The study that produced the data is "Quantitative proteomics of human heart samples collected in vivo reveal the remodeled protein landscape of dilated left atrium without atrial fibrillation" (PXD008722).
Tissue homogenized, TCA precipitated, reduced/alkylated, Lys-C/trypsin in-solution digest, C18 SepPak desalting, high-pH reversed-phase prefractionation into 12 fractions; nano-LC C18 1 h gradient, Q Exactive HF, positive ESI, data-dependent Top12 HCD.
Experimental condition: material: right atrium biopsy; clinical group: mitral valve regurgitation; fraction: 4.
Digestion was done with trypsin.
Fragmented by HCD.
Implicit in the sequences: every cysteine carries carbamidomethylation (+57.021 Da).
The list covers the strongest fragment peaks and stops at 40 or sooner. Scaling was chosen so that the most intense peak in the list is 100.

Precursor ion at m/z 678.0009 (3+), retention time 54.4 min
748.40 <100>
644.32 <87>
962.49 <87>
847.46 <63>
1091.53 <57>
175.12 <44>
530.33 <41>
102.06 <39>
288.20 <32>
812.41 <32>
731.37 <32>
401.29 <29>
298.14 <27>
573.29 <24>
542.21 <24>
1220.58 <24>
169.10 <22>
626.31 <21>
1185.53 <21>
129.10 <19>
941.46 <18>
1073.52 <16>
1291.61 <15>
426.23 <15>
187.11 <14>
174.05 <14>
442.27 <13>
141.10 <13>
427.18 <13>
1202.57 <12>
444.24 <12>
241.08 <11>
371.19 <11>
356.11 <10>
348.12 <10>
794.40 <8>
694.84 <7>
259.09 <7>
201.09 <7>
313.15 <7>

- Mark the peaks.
  175.12 [y1 +R]; 288.20 [y2 +L]; 401.29 [y3 +I]; 530.33 [y4 +E]; 748.40 [y5 +W[Dioxidation]]; 847.46 [y6 +V]; 962.49 [y7 +D]; 1091.53 [y8 +E]; 1220.58 [y9 +E]; 1291.61 [y10 +A]; 694.84 [y11++ +P]; 444.24 [b4]; 573.29 [b5 +E]; 644.32 [b6 +A]; 371.19 [b7++ +P]; 812.41 [b8 +A]; 941.46 [b9 +E]; 1185.53 [b11 +ED]; 731.37 [y5-NH3]; 1073.52 [y8-H2O]; 1202.57 [y9-H2O]; 313.15 [b3-H2O]; 426.23 [b4-H2O]; 626.31 [b6-H2O]; 794.40 [b8-H2O]; 141.10 [internal AP-CO]; 169.10 [internal AP]; 201.09 [internal EA]; 241.08 [internal EE-H2O]; 259.09 [internal EE]; 298.14 [internal EAP]; 348.12 [internal W[Dioxidation]E]; 427.18 [internal PAEE]; 442.27 [internal KLEA]; 542.21 [internal PAEED]; 102.06 [immonium E]

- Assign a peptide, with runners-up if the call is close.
  DSKLEAPAEEDVW[Dioxidation]EILR (prob. 90%)

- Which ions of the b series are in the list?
  b4, b5, b6, b7, b8, b9 and b11.

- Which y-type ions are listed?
  y1, y2, y3, y4, y5, y6, y7, y8, y9, y10 and y11.